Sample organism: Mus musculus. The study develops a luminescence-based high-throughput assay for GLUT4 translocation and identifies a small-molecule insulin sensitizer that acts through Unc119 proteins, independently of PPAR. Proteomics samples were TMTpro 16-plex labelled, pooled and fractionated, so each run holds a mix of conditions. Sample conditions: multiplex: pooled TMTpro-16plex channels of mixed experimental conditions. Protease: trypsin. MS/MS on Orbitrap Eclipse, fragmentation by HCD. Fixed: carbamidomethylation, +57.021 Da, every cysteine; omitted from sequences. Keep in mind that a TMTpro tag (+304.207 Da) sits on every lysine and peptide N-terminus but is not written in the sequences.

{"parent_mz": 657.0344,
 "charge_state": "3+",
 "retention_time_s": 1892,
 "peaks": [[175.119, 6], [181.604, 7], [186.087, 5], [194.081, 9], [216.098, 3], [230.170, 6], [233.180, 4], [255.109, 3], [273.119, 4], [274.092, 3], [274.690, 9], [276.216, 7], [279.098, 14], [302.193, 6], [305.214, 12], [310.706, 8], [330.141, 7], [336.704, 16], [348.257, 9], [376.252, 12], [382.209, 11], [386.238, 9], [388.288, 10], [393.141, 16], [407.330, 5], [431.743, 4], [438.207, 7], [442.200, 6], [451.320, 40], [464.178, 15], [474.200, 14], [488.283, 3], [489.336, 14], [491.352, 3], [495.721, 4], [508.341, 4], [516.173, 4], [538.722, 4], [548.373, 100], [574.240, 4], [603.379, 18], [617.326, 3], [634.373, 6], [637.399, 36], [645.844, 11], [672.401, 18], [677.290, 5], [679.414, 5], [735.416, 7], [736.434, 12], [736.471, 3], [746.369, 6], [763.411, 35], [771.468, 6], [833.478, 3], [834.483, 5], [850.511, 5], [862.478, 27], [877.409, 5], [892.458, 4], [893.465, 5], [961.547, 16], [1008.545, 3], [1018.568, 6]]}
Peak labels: 451.320 -> y1 | 548.373 -> y2 | 274.690 -> y2 2+ | 679.414 -> y3 | 736.434 -> y4 | 1008.545 -> y7 | 376.252 -> b1 | 489.336 -> b2 | 603.379 -> b3 | 763.411 -> b4 | 862.478 -> b5 | 961.547 -> b6 | 1018.568 -> b7 | 348.257 -> a1 | 735.416 -> a4 | 834.483 -> a5 | 186.087 -> internal QG | 216.098 -> internal SQ | 255.109 -> internal GSQ-H2O | 273.119 -> internal GSQ | 330.141 -> internal GSQG | 305.214 -> cleaved tag
Best candidate: ALNCVVGSQGMPK
Confidence in the match: 0.99
Alternatives: none close
PTMs: only the fixed ones
Elemental formula: C72[13C]14H147N19[15N]4O24S2
Matched intensity: 52%
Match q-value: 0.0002
Protein: T-complex protein 1 subunit alpha (Tcp1, P11983)
Residues: 215-227
Neutral mass: 1968.081 Da
Order taken from the database: S8-Q9